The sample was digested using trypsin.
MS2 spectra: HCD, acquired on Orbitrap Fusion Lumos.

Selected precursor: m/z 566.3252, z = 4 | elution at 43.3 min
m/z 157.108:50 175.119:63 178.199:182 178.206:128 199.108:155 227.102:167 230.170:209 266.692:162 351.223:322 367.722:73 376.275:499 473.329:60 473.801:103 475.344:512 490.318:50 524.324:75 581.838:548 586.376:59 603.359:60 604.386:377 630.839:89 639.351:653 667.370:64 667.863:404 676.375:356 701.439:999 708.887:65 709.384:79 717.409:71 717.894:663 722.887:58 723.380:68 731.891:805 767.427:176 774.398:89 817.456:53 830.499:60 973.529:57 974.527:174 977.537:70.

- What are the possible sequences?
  {"RPLRPQVVTDDGQVPEVK[TMT6plex]": 0.99}

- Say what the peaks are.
  175.119: b4+++; 199.108: internal PE-CO; 227.102: internal PE; 230.170: cleaved tag; 351.223: y4++; 376.275: y1; 473.801: b8++; 475.344: y2; 524.324: b9++; 581.838: b10++; 586.376: y3-H2O; 604.386: y3; 630.839: b11-NH3++; 639.351: b11++; 667.863: b12++; 701.439: y4; 722.887: b13-H2O++; 723.380: b13-NH3++; 731.891: b13++; 830.499: b7-NH3

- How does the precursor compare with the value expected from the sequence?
  Error +1.0 ppm vs. calculated m/z 566.3246.